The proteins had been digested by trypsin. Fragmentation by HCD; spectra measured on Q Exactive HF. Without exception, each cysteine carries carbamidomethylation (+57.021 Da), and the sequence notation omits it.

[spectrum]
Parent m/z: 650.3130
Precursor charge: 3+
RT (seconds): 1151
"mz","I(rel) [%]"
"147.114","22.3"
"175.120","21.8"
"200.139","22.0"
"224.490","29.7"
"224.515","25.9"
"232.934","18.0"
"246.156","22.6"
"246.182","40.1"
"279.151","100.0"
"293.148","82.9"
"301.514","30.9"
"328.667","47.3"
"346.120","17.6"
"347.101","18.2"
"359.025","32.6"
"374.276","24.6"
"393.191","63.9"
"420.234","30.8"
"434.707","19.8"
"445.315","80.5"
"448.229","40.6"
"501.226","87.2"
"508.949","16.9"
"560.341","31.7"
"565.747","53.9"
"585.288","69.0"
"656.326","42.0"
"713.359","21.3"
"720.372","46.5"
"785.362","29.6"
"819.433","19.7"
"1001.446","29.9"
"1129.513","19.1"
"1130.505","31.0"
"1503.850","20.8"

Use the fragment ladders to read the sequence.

At charge 3+, a precursor m/z of 650.3130 gives a neutral mass of 1947.917 Da.

Reading the y ions from the C-terminus, with water plus a proton (19.018) as the start:
y1 147.114: +128.096 = K
y2 246.182: +99.068 = V
y3 374.276: +128.094 = K
y4 445.315: +71.039 = A
y5 560.341: +115.026 = possibly D
y6 720.372: +160.031 = C(+57.02)
y7 819.433: +99.061 = V
Final y -> MH+: 1129.49 = an unresolved gap

b series (read from the N-terminus; start 1.007, a proton):
b ion 448.229: +447.222 = an unresolved gap
b ion 585.288: +137.059 = H
b ion 656.326: +71.038 = A
b ion 785.362: +129.036 = E
b ion 1001.446: +216.084 = a gap that could be D + T, or E + S

Given the precursor mass, the b ion at 1001.446 and the y ion at 819.433 break bonds that are 129.05 apart: E

These singly charged ions give only part of the sequence: [447.222]HAE[216.084]EVC[115.026]AKVK.

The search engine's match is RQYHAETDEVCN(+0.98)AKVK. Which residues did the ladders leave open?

The gap of 447.222 is RQY, calculated 447.223.
The gap of 216.084 is TD, calculated 216.075.
The gap of 115.026 is N(+0.98), calculated 115.027.
Its calculated mass is 1947.911 Da, and the precursor gives 1947.917.

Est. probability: 99%
Fragment annotation: 147.114 [y1]; 200.139 [int AK]; 246.182 [y2]; 293.148 [b4^2]; 328.667 [b5^2]; 347.101 [int CN(+0.98)A]; 374.276 [y3]; 393.191 [b6^2]; 420.234 [a3]; 434.707 [b7-H2O^2]; 445.315 [y4]; 448.229 [b3]; 501.226 [b8^2]; 560.341 [y5]; 565.747 [b9^2]; 585.288 [b4]; 656.326 [b5]; 720.372 [y6]; 785.362 [b6]; 819.433 [y7]; 1001.446 [b8]